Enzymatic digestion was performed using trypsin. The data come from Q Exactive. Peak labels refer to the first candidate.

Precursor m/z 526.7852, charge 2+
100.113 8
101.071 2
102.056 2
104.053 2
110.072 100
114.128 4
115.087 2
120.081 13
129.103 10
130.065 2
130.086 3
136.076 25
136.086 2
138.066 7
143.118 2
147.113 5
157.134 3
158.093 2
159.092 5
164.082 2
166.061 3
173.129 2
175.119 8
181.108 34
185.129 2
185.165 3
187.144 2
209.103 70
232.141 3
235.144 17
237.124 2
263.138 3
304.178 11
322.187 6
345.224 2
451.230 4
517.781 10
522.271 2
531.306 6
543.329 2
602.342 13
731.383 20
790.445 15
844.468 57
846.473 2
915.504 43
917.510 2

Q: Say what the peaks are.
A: 175.119 -> y(1); 232.141 -> y(2); 345.224 -> y(3); 531.306 -> y(4); 602.342 -> y(5); 731.383 -> y(6); 844.468 -> y(7); 915.504 -> y(8); 209.103 -> b(2); 322.187 -> b(3); 451.230 -> b(4); 522.271 -> b(5); 158.093 -> y(1)-NH3; 304.178 -> b(3)-H2O; 181.108 -> a(2); 517.781 -> precursor-H2O++; 157.134 -> int AL-CO; 185.129 -> int AL; 102.056 -> immonium E; 110.072 -> immonium H; 159.092 -> immonium W

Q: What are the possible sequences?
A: HALEAWLGR
Probability: 99%

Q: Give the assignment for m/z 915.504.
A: m/z 915.504 = y(8); the last 8 residues (ALEAWLGR), charge 1+.

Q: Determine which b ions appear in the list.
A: b2, b3, b4 and b5.